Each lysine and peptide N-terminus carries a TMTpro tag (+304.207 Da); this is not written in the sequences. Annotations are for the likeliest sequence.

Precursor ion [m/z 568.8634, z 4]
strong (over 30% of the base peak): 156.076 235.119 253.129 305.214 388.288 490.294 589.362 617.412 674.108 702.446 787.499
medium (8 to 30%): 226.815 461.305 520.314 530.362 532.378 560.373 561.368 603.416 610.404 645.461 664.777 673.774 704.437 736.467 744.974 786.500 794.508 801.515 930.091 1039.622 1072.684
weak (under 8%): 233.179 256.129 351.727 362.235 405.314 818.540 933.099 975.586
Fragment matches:
- 156.076: y1
- 235.119: y2-H2O
- 253.129: y2
- 256.129: int(PGT)
- 305.214: cleaved tag
- 362.235: b1
- 490.294: b2
- 520.314: y7^2
- 530.362: int(KP)
- 532.378: int(VK)
- 561.368: a3
- 589.362: b3
- 617.412: b6^2
- 645.461: int(LVK)
- 674.108: b11^3
- 702.446: b4
- 736.467: y8^2
- 744.974: b9^2
- 787.499: int(PGTVK)
- 794.508: b10^2
- 801.515: b5
- 1039.622: y7
Interpretation: GQVLVKPGTVKPH
ID confidence: 99%
Mods: only the fixed ones | Formula: C86[13C]21H181N21[15N]6O25 | Monoisotopic mass: 2271.4249 Da | Mass error: -0.2 ppm | Bonds covered: 10 of 12 | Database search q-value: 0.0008 | Source protein: Elongation factor Tu (tuf, Q6MJ00) | Position in protein: 292-304 | Observed mass: 2271.424 Da | Order taken from the database: P7-T9

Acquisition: Proteins were digested with trypsin. Mass spectrometer used: Orbitrap Fusion Lumos.